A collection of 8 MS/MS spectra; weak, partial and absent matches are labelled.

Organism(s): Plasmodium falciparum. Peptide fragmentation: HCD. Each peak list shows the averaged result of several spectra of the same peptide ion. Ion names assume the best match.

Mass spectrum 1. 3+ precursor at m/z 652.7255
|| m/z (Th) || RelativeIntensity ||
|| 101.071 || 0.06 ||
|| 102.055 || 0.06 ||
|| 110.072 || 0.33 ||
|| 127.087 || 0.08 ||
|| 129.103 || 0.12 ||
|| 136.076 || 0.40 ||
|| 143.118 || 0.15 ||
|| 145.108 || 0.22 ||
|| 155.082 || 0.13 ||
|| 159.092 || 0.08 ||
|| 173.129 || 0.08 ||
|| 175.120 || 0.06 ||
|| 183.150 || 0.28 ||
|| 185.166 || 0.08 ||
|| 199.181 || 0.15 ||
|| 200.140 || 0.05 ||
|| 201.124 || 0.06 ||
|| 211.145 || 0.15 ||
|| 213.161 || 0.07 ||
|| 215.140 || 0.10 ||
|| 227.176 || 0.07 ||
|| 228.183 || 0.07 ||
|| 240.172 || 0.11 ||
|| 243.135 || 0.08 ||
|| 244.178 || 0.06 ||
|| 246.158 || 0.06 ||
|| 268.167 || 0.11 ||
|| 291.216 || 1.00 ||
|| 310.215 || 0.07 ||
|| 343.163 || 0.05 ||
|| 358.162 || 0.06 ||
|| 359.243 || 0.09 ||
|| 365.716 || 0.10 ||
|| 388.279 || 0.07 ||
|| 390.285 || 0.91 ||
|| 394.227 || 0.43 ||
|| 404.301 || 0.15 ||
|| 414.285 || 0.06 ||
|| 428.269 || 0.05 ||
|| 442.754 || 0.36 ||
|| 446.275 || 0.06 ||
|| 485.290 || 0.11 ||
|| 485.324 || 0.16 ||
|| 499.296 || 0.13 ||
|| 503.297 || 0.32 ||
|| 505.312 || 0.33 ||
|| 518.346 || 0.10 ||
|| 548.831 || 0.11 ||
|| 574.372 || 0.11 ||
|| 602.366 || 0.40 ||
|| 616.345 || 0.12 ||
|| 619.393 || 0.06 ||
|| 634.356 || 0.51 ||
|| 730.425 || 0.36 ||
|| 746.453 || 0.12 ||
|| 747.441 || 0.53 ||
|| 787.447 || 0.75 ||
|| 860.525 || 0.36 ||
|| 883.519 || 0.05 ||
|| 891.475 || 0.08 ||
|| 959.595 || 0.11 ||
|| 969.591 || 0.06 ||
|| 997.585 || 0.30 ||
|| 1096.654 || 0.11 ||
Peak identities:
- y1, 291.216
- y2, 390.285
- b7, 787.447
- y5, 747.441
- y4, 634.356
- b5, 602.366
- b6, 730.425
- y6, 860.525
- y3, 505.312
- b4, 503.297
- b9, 997.585
- internal PL-CO, 183.150
- cleaved tag, 145.108
- internal PL, 211.145
- internal II-CO, 199.181
- internal GP, 155.082
- y4-H2O, 616.345
- b10, 1096.654
- internal GPL, 268.167
- y7, 959.595
- a5, 574.372
- b4-H2O, 485.290
- internal IE-CO, 215.140
- b2, 359.243
- internal LV-CO, 185.166
- internal IS-CO, 173.129
- internal IE, 243.135
- internal GP-CO, 127.087
- internal II, 227.176
- internal PLV, 310.215
- internal LV, 213.161
- internal IS, 201.124
- b3, 446.275
- b1, 246.158
- internal IED, 358.162
- imm Q, 101.071
- a9, 969.591
- imm E, 102.055
- b3-H2O, 428.269
Sequences that fit: {"(+144.10)-TISGVQGPLVIIEDVK(+144.10)": "99%"}
PTMs: an iTRAQ 4-plex tag on the N-terminus and an iTRAQ 4-plex tag on K16 | Formula: C83[13C]6H154N20[15N]2O26 | Calculated mass: 1955.1547 Da | Order taken from the database: P8-L9

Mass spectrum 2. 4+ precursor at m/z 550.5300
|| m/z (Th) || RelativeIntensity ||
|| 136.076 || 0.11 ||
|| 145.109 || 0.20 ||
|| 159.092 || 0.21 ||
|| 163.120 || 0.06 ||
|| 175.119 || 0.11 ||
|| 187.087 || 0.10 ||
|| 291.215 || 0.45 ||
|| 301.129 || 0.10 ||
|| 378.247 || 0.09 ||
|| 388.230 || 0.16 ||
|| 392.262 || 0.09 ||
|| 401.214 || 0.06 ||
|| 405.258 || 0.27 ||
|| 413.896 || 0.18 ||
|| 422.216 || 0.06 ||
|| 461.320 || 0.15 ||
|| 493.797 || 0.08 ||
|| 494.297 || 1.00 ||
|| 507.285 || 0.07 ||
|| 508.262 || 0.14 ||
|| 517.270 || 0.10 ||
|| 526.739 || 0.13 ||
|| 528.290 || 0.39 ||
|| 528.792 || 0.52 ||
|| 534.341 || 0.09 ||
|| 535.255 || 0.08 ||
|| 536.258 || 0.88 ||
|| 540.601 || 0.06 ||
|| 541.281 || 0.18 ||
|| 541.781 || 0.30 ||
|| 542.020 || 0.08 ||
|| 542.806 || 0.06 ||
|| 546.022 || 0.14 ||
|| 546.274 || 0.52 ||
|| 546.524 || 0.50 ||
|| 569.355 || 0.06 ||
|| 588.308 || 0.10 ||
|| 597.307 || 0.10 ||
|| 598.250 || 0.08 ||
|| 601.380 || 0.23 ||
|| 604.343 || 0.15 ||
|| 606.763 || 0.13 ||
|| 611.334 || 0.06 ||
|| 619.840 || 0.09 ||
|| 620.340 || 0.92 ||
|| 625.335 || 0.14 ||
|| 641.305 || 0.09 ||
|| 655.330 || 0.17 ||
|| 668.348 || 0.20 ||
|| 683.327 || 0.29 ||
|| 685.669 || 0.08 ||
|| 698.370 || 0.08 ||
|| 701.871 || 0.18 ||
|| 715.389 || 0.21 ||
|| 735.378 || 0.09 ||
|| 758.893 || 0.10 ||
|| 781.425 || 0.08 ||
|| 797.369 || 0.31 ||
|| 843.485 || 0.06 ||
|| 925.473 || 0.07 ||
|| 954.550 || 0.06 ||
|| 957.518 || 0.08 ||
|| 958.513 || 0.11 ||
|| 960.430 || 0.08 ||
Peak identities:
- y5 2+, 494.297
- y7 2+, 620.340
- b3, 536.258
- parent-NH3 4+, 546.274
- parent-NH3 4+ isotope, 546.524
- y1, 291.215
- b5, 797.369
- b4, 683.327
- y2, 405.258
- y4, 715.389
- cleaved tag, 145.109
- y7 3+, 413.896
- y8 2+, 701.871
- a4, 655.330
- y2-NH3, 388.230
- parent-H2O 4+, 546.022
- a3, 508.262
- b8 2+, 606.763
- imm Y, 136.076
- internal YH, 301.129
- y9 2+, 758.893
- b8-NH3 2+, 598.250
- b6, 960.430
- internal DK(+144.10)YF, 698.370
- y7-H2O 2+, 611.334
- y6-H2O 2+, 542.806
- b2, 422.216
Sequences that fit: {"(+144.10)-YNNFNYHDK(+144.10)YFNK(+144.10)": "99%"}
PTMs: an iTRAQ 4-plex tag on the N-terminus, an iTRAQ 4-plex tag on K9 and an iTRAQ 4-plex tag on K13 | Formula: C95[13C]9H143N24[15N]3O26 | Calculated mass: 2198.0911 Da | Order taken from the database: Y1-N2, H7-D8, Y10-F11

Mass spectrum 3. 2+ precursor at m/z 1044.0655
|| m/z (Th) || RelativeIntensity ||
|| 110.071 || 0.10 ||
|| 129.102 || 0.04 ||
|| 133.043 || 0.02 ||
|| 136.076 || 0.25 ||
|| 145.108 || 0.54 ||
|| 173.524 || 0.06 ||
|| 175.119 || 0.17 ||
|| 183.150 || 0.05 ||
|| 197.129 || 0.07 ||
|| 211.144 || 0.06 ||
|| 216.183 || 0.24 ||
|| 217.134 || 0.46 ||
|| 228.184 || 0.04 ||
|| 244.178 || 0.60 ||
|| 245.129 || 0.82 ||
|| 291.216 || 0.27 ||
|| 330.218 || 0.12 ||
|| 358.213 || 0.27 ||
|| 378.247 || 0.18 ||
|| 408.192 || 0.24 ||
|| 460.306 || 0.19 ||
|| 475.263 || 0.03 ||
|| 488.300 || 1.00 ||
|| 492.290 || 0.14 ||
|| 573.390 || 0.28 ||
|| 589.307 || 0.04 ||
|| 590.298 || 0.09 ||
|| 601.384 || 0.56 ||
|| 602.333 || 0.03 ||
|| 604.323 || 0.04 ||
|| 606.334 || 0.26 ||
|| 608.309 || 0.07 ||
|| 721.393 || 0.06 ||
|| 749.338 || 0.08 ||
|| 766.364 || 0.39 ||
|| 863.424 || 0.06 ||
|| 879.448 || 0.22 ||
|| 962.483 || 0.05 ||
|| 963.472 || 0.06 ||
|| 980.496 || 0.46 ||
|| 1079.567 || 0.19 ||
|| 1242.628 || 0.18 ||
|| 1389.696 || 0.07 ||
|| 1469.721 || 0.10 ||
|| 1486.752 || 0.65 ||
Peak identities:
- b3, 488.300
- internal PF, 245.129
- y11, 1486.752
- b1, 244.178
- b4, 601.384
- cleaved tag, 145.108
- y7, 980.496
- internal PF-CO, 217.134
- y5, 766.364
- a4, 573.390
- internal PFL, 358.213
- y1, 291.216
- y4, 606.334
- imm Y, 136.076
- internal PFY, 408.192
- a1, 216.183
- y6, 879.448
- a3, 460.306
- y8, 1079.567
- y2, 378.247
- y9, 1242.628
- y3, 492.290
- y11-NH3, 1469.721
- y5-NH3, 749.338
- internal PFYVT, 608.309
- y10, 1389.696
- internal LP, 211.144
- y7-NH3, 963.472
- internal PFYVTL, 721.393
- internal LP-CO, 183.150
- y7-H2O, 962.483
- y4-NH3, 589.307
- internal PFLPF, 602.333
- y3-NH3, 475.263
- imm C(cam), 133.043
Sequences that fit: {"(+144.10)-VPFLPFYVTLC(+57.02)NNSK(+144.10)": "99%"}
PTMs: an iTRAQ 4-plex tag on the N-terminus, carbamidomethylation on C11 and an iTRAQ 4-plex tag on K15 | Formula: C93[13C]6H151N21[15N]2O24S | Calculated mass: 2086.1165 Da | Protein match: Plasmepsin II (PMII, Q8I6V3) | Protein positions: 363-377 | Taxon: Plasmodium falciparum | Order taken from the database: P2-F3

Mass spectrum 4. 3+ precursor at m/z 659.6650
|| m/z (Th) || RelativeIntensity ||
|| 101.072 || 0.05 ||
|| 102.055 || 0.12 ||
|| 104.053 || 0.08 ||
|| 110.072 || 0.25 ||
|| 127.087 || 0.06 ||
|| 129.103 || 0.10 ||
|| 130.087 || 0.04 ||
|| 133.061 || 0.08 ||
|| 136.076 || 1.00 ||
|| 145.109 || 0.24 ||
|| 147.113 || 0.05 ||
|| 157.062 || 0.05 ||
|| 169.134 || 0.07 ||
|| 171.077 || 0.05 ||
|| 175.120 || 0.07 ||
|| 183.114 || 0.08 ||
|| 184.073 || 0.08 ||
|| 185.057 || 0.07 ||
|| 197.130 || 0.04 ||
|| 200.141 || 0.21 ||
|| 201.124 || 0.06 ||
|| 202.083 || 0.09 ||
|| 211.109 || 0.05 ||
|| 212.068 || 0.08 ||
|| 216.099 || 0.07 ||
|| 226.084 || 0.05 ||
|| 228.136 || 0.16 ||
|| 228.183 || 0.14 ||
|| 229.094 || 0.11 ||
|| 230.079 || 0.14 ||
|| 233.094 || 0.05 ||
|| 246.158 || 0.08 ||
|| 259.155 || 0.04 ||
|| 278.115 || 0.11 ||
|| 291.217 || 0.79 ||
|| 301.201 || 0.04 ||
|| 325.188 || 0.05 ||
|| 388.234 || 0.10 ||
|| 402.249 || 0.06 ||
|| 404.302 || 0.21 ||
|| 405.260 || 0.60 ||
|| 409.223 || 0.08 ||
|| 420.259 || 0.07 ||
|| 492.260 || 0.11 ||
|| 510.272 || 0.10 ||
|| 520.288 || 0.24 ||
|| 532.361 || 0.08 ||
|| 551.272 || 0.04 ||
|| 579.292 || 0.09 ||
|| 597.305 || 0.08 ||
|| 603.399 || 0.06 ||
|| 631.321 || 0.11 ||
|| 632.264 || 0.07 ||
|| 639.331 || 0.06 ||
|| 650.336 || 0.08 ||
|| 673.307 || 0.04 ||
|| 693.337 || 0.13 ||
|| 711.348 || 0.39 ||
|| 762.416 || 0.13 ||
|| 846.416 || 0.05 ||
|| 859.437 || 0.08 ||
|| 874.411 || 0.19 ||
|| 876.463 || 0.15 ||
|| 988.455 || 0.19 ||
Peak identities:
- imm Y, 136.076
- y1, 291.217
- y2, 405.260
- b5, 711.348
- cleaved tag, 145.109
- y3, 520.288
- internal NI-CO, 200.141
- b7, 988.455
- b6, 874.411
- internal NI, 228.136
- y6, 876.463
- internal DN, 230.079
- b5-H2O, 693.337
- y5, 762.416
- imm E, 102.055
- b3-H2O, 492.260
- internal NY, 278.115
- y4-H2O, 631.321
- y2-NH3, 388.234
- b3, 510.272
- internal SN, 202.083
- b4-H2O, 579.292
- b1, 246.158
- internal SN-H2O, 184.073
- b4, 597.305
- y6-NH3, 859.437
- b2, 409.223
- a6, 846.416
Sequences that fit: {"(+144.10)-TYTSNYNINLEDNK(+144.10)": "99%"}
PTMs: an iTRAQ 4-plex tag on the N-terminus and an iTRAQ 4-plex tag on K14 | Formula: C80[13C]6H133N21[15N]2O30 | Calculated mass: 1975.9731 Da | Order taken from the database: L10-E11

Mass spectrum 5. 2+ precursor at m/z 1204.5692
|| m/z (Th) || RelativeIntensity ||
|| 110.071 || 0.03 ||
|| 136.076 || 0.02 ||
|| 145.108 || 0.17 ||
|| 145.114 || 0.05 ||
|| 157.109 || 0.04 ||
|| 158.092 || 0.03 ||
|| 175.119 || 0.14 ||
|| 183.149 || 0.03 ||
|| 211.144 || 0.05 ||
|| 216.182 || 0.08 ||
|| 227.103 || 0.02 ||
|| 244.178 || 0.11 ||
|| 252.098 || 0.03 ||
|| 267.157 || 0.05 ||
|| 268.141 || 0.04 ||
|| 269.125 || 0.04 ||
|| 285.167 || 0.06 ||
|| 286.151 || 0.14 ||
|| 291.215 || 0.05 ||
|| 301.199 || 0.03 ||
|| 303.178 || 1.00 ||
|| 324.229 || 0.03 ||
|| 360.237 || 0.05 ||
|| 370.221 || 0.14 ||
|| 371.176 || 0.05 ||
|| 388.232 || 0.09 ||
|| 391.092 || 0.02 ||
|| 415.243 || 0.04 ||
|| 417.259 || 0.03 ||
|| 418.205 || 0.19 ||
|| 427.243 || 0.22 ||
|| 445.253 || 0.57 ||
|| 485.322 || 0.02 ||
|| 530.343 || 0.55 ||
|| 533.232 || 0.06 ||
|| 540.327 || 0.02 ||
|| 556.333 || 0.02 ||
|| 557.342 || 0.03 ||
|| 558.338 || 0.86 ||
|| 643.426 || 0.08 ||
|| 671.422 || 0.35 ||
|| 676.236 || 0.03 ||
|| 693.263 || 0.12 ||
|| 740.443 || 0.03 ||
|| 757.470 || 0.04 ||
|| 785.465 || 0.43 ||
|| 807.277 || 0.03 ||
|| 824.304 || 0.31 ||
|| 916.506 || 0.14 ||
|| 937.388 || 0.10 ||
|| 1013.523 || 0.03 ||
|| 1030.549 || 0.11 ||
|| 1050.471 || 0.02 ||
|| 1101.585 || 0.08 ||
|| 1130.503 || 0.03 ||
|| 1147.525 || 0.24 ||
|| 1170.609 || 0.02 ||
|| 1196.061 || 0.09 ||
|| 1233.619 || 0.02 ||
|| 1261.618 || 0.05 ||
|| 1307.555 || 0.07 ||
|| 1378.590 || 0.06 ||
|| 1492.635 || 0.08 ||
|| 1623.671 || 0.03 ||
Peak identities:
- y2, 303.178
- b5, 558.338
- b4, 445.253
- a5, 530.343
- b7, 785.465
- b6, 671.422
- y6, 824.304
- y9, 1147.525
- b4-H2O, 427.243
- y3, 418.205
- cleaved tag, 145.108
- y2-NH3, 286.151
- y1, 175.119
- b3-H2O, 370.221
- b8, 916.506
- y5, 693.263
- b9, 1030.549
- b1, 244.178
- y7, 937.388
- parent-NH3 2+, 1196.061
- b3, 388.232
- b10, 1101.585
- a6, 643.426
- a1, 216.182
- y12, 1492.635
- y10, 1307.555
- y2-H2O, 285.167
- y11, 1378.590
- y4, 533.232
- internal C(+57.02)PL, 371.176
- a3, 360.237
- b11, 1261.618
- internal PL, 211.144
- a7, 757.470
- y1-H2O, 157.109
- y1-NH3, 158.092
- y13, 1623.671
- a4, 417.259
- internal PL-CO, 183.149
- b2, 301.199
- internal PLI, 324.229
- y5-NH3, 676.236
- y6-NH3, 807.277
- y9-NH3, 1130.503
- b9-NH3, 1013.523
- b5-H2O, 540.327
- internal C(+57.02)DD, 391.092
- a11, 1233.619
- y8, 1050.471
Sequences that fit: {"(+144.10)-VGSGLLNMNAC(+57.02)PLIMC(+57.02)DDQR": "99%"}
PTMs: an iTRAQ 4-plex tag on the N-terminus, carbamidomethylation on C11 and carbamidomethylation on C16 | Formula: C95[13C]3H166N29[15N]O32S4 | Calculated mass: 2407.1238 Da | Order taken from the database: none

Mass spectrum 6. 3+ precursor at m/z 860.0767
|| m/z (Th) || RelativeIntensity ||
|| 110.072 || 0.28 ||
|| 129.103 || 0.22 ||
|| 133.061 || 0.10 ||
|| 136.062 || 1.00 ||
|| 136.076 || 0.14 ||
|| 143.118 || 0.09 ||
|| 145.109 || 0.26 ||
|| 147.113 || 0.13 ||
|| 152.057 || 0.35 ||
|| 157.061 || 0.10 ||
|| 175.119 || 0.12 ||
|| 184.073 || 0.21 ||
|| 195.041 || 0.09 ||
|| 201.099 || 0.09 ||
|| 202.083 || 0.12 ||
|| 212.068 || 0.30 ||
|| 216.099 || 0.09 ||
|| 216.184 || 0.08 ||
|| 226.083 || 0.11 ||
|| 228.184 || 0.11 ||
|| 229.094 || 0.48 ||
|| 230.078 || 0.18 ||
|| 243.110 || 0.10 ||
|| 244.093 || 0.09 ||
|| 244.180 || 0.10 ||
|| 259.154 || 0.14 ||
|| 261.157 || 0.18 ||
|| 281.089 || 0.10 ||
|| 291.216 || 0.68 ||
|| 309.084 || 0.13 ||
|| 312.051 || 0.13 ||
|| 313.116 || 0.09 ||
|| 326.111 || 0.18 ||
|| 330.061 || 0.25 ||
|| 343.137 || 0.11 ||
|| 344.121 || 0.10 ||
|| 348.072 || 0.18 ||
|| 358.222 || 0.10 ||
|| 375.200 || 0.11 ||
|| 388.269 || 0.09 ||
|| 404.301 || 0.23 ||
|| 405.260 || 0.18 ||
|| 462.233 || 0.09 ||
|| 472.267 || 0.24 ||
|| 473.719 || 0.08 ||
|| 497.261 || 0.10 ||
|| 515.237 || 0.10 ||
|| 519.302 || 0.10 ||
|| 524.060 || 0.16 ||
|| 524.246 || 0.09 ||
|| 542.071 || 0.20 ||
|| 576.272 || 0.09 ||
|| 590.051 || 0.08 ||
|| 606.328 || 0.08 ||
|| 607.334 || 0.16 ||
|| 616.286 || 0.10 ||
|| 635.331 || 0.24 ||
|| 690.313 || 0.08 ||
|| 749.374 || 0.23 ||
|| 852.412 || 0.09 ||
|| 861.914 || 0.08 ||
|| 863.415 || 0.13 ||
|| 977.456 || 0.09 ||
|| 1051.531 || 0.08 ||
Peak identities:
- y1, 291.216
- imm H, 110.072
- cleaved tag, 145.109
- y13-NH3 2+, 749.374
- y2, 404.301
- b4-H2O, 616.286
- b3, 497.261
- b8-NH3 2+, 524.246
- y8, 1051.531
- b7-NH3 2+, 473.719
Sequences that fit: {"(+144.10)-TNHHNNTTTTSSSSSNNNMLK(+144.10)": "60%"}

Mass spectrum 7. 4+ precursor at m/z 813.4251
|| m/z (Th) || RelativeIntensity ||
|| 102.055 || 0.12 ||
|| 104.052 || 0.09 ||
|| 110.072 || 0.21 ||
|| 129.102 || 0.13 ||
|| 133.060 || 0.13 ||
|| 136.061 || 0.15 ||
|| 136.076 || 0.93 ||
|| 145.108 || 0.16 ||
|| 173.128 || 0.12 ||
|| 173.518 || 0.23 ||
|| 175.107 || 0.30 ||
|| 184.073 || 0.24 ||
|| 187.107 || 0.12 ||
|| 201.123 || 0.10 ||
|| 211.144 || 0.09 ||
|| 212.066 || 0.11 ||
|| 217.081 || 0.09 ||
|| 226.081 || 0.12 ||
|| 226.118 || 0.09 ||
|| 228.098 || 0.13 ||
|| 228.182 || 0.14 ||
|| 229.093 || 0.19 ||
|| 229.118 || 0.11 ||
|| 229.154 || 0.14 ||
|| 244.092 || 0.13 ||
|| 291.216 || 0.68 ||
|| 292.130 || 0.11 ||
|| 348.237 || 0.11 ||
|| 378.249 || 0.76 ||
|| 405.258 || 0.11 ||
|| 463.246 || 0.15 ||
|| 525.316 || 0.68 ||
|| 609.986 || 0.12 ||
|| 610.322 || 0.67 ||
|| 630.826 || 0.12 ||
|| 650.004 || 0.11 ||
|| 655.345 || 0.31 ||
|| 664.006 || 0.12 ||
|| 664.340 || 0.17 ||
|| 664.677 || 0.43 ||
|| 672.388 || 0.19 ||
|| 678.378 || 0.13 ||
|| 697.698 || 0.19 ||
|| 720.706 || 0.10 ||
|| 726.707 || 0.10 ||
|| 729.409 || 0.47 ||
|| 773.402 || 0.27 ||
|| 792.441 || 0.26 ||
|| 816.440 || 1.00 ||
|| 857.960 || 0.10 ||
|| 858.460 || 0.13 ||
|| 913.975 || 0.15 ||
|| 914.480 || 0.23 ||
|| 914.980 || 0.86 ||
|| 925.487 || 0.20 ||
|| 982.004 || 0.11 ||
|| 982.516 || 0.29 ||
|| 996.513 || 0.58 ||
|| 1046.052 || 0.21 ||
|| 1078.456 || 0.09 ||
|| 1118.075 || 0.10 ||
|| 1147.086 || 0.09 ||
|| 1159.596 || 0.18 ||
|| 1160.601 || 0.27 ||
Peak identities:
- y6, 816.440
- imm Y, 136.076
- b12 2+, 914.980
- y2, 378.249
- y1, 291.216
- y3, 525.316
- b12 3+, 610.322
- b13 2+, 996.513
- y5, 729.409
- b13 3+, 664.677
- b6, 982.516
- y10, 1160.601
- b10 2+, 792.441
- b14 2+, 1046.052
- b5, 925.487
- y4, 672.388
- b14 3+, 697.698
- b17-H2O 2+, 1159.596
- cleaved tag, 145.108
- b5 2+, 463.246
- b8 2+, 678.378
- b11 2+ isotope, 858.460
- internal TV-CO, 173.128
- internal VS, 187.107
- imm E, 102.055
- internal VE, 229.118
- internal SGF, 292.130
- b15 3+, 726.707
- b11 2+, 857.960
- b16 2+, 1118.075
- internal TV, 201.123
- imm M, 104.052
Sequences that fit: {"(+144.10)-TYEK(+144.10)DGTK(+144.10)VEMNYVSGTVSGFFSK(+144.10)": "99%"}
PTMs: an iTRAQ 4-plex tag on the N-terminus, an iTRAQ 4-plex tag on K4, an iTRAQ 4-plex tag on K8 and an iTRAQ 4-plex tag on K24 | Formula: C135[13C]12H228N32[15N]4O44S | Calculated mass: 3249.6715 Da | Order taken from the database: T1-D5, T7-K8, V9-E10, T17-V18

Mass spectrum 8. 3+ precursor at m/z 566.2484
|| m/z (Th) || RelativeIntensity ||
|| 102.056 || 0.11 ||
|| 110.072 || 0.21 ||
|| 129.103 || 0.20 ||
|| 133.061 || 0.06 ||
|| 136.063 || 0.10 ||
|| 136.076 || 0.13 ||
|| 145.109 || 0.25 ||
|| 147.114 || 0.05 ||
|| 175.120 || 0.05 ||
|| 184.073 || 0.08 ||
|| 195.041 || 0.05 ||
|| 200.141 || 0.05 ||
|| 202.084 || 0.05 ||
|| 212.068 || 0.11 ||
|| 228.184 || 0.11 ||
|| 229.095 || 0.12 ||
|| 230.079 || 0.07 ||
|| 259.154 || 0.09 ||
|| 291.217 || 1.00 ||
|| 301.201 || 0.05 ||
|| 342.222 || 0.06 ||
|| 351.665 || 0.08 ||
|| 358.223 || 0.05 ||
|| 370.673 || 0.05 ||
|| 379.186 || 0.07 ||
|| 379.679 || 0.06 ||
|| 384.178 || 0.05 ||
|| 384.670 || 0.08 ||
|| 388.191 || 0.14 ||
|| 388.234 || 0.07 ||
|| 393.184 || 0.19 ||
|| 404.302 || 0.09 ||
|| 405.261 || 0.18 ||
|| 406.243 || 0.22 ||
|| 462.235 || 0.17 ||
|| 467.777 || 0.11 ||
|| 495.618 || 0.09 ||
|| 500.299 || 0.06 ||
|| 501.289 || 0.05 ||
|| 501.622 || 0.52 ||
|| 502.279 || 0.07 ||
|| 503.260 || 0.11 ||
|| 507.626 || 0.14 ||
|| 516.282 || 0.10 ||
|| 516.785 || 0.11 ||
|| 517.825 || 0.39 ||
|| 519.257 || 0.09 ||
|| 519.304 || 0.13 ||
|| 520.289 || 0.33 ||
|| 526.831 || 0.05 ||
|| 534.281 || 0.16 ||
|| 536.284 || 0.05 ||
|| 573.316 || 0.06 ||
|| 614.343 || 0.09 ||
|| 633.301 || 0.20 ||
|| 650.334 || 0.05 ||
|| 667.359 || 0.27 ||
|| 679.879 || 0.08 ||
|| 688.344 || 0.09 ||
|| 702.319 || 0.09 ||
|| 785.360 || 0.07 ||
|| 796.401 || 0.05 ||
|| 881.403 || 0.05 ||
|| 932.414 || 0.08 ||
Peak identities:
- y1, 291.217
- y3, 520.289
- y4, 667.359
- cleaved tag, 145.109
- y2, 406.243
- b5, 633.301
- b3, 462.235
- y3-NH3, 503.260
- imm E, 102.056
- b4, 519.257
- b6-H3PO4, 702.319
- b8-H3PO4, 932.414
- y2-H2O, 388.234
- y3-H2O, 502.279
- y5, 796.401
- y4-NH3, 650.334
Sequences that fit: {"(+144.10)-TTDGNS(+79.97)TEFNDK(+144.10)": "90%", "(+144.10)-TTDGNST(+79.97)EFNDK(+144.10)": "5%"}
The doubt is over which residue is modified.
PTMs: an iTRAQ 4-plex tag on the N-terminus, phosphorylation on S6 and an iTRAQ 4-plex tag on K12 | Formula: C61[13C]6H106N17[15N]2O30P | Calculated mass: 1695.7233 Da | Protein match: Uncharacterized protein MAL13P1.336 (MAL13P1.336, Q8ID39) | Protein positions: 157-168 | Taxon: Plasmodium falciparum | Order taken from the database: T1-D3, S6-T7